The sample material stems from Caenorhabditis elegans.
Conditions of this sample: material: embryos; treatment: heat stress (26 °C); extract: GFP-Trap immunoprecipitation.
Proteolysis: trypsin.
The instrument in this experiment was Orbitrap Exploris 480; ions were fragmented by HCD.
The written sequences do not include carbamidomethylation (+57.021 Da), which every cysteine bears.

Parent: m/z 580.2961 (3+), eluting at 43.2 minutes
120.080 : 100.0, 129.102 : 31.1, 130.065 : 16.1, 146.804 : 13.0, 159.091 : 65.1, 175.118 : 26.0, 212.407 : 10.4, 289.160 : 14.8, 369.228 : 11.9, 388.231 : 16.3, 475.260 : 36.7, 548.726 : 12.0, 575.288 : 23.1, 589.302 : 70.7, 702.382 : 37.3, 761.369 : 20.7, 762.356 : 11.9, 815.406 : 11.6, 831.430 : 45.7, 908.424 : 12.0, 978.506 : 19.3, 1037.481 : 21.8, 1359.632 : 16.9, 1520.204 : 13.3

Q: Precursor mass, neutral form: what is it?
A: Result 1737.866 Da; calc: (m/z − 1.00728) × 3.

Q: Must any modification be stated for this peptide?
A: None.

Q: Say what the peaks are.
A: 175.118 (y1+); 289.160 (y2+); 388.231 (y3+); 475.260 (y4+); 589.302 (y5+); 702.382 (y6+); 831.430 (y7+); 978.506 (y8+); 575.288 (b5+); 761.369 (b6+); 908.424 (b7+); 1037.481 (b8+); 120.080 (Imm-F); 159.091 (Imm-W)

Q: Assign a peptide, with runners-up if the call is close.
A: KFGNQWFELNSVNR (prob. 99%)

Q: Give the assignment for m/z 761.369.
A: m/z 761.369 is assigned as b6+, that is, the first 6 residues (KFGNQW), charge 1+.

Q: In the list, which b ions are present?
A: b5, b6, b7 and b8.